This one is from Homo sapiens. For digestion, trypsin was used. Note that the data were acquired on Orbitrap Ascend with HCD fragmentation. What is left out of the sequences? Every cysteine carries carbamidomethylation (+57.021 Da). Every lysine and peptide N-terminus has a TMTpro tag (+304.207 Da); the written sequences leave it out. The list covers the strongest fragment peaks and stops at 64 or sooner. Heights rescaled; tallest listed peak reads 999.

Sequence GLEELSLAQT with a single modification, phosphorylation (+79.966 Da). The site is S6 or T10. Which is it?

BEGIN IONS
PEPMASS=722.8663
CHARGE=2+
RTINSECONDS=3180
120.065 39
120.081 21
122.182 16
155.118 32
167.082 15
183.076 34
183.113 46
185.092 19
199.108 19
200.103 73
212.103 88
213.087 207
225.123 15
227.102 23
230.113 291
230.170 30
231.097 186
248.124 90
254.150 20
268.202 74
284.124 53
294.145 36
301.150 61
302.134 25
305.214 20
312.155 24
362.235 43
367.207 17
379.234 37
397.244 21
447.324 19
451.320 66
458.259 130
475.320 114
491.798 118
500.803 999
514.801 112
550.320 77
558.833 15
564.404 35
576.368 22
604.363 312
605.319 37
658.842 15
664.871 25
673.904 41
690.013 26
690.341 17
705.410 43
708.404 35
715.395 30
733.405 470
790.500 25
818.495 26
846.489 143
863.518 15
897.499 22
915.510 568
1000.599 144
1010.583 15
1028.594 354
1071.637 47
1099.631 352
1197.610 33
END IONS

The site that agrees with y1 at 120.065, y2 at 248.124 and b8 at 1197.610 is S6 and not T10. S6 carries the modification: GLEELS[Phospho]LAQT.

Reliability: 0.99
Ions assigned:
915.510 b6-H3PO4
733.405 b4
1028.594 b7-H3PO4
1099.631 b8-H3PO4
604.363 b3
230.113 y2-H2O
231.097 y2-NH3
846.489 b5
475.320 b2
248.124 y2
200.103 internal AQ
301.150 y3-H2O
705.410 a4
362.235 b1
120.065 y1
1197.610 b8
715.395 b4-H2O
818.495 a5
302.134 y3-NH3
576.368 a3
305.214 intact tag
447.324 a2